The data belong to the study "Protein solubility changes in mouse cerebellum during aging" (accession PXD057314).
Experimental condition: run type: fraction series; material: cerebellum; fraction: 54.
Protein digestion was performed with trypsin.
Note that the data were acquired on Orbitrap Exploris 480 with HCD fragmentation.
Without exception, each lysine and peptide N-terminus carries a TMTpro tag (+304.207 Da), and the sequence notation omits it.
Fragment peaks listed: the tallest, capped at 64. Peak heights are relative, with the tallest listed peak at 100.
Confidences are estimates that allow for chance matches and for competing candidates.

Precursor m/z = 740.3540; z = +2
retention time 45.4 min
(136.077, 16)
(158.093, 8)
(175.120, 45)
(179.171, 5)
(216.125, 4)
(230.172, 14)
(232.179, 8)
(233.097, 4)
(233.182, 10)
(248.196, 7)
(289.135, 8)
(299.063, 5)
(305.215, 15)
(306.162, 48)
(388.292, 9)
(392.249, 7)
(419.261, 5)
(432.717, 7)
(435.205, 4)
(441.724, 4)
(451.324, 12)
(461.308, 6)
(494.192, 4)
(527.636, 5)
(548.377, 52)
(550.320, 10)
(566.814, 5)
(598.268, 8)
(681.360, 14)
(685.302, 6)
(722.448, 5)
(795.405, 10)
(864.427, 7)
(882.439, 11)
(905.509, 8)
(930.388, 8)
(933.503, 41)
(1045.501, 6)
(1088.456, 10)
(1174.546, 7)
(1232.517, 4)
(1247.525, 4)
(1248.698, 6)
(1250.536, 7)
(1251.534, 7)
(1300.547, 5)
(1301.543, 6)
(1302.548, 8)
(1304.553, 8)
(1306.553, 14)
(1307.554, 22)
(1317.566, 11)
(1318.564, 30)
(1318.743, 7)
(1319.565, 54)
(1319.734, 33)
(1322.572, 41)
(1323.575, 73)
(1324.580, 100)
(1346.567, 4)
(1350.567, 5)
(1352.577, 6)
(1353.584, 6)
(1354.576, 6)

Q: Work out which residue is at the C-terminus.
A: R, that is, arginine.

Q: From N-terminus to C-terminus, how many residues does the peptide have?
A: It has 10 residues.

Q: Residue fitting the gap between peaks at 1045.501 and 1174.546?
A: The gap equals 129.045 and corresponds to glutamate (E), which has a residue mass of 129.043.

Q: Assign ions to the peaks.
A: {"175.120": "y1 +R", "306.162": "y2 +M", "435.205": "y3 +E", "598.268": "y4 +Y", "685.302": "y5 +S", "930.388": "y7 +MN", "1088.456": "y9 +GT", "392.249": "b1 +S", "550.320": "b3 +GT", "681.360": "b4 +M", "795.405": "b5 +N", "882.439": "b6 +S", "1045.501": "b7 +Y", "1174.546": "b8 +E", "158.093": "y1-NH3", "289.135": "y2-NH3", "864.427": "b6-H2O", "494.192": "internal NSYE", "136.077": "Imm-Y", "305.215": "tag ion"}

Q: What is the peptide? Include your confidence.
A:
1. SGTMNSYEMR, confident

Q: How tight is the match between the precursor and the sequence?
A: Error +7.8 ppm vs. calculated m/z 740.3482.

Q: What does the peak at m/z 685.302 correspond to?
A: mz=685.302; ion=y5; description=the last 5 residues (SYEMR), charge 1+